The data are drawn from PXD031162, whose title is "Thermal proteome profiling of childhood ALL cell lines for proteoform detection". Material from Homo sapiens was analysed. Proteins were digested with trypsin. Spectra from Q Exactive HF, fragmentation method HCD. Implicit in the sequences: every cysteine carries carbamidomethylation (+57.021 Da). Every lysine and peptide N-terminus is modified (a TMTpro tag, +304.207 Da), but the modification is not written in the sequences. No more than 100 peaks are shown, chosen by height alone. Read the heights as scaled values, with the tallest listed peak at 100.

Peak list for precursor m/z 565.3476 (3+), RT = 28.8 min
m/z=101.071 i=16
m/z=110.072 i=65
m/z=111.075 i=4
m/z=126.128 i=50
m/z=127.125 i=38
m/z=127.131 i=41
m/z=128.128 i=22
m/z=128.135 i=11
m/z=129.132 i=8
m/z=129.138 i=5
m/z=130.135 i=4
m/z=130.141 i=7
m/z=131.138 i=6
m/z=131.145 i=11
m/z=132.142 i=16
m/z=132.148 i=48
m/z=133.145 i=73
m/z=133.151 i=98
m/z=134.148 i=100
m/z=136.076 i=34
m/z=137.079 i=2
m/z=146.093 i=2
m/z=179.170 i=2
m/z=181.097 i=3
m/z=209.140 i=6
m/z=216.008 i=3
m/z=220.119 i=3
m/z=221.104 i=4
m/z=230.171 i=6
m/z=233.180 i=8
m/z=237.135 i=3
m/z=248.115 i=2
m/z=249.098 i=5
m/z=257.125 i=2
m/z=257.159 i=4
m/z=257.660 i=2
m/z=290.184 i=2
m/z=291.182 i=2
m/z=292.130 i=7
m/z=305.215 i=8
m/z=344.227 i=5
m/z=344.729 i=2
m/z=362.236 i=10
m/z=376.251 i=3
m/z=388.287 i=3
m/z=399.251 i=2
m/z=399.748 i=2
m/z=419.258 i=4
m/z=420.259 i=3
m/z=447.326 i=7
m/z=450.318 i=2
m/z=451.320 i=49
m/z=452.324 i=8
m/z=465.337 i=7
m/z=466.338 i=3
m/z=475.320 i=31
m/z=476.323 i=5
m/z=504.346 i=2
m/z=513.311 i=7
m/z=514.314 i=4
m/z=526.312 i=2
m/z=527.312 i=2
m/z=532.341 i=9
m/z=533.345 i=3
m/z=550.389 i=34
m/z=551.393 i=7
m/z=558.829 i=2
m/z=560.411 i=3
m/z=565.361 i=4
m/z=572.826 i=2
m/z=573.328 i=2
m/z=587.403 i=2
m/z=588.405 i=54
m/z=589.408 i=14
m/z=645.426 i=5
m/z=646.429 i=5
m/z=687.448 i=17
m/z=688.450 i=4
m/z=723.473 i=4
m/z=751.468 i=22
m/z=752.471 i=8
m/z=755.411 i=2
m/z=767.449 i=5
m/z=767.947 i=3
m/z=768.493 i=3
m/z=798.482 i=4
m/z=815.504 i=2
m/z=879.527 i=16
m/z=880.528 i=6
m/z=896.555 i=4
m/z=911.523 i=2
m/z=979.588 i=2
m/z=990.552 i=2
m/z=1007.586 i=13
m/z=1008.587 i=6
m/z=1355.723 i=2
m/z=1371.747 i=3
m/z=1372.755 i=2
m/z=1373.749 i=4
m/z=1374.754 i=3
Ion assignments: {"101.071": "imm. Q", "110.072": "imm. H", "111.075": "imm. H isotope", "126.128": "reporter ion", "127.125": "reporter ion", "127.131": "reporter ion", "128.128": "reporter ion", "128.135": "reporter ion", "129.132": "reporter ion", "129.138": "reporter ion", "130.135": "reporter ion", "130.141": "reporter ion", "131.138": "reporter ion", "131.145": "reporter ion", "132.142": "reporter ion", "132.148": "reporter ion", "133.145": "reporter ion", "133.151": "reporter ion", "134.148": "reporter ion", "136.076": "imm. Y", "137.079": "imm. Y isotope", "209.140": "int(HV-28)", "237.135": "int(HV)", "257.125": "int(QQ)", "292.130": "int(YQ)", "305.215": "cleaved tag", "344.227": "y3^2", "344.729": "y3^2 isotope", "362.236": "b1", "447.326": "a2", "451.320": "y1", "452.324": "y1 isotope", "475.320": "b2", "476.323": "b2 isotope", "550.389": "y2", "551.393": "y2 isotope", "560.411": "a3", "572.826": "b7^2", "573.328": "b7^2 isotope", "588.405": "b3", "589.408": "b3 isotope", "687.448": "y3", "688.450": "y3 isotope", "723.473": "a4", "751.468": "b4", "752.471": "b4 isotope", "798.482": "y4-17", "815.504": "y4", "879.527": "b5", "880.528": "b5 isotope", "979.588": "a6", "990.552": "b6-17", "1007.586": "b6", "1008.587": "b6 isotope"}
Candidate: GILYQQHVK
Confidence: secure
Formula: C66[13C]14H130N16[15N]4O19 | Monoisotopic mass: 1693.0172 Da | Error: +2.2 ppm | Intensity explained: 87% | Bonds covered: 8 of 8 | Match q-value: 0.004 | Residues whose order the peaks leave open: none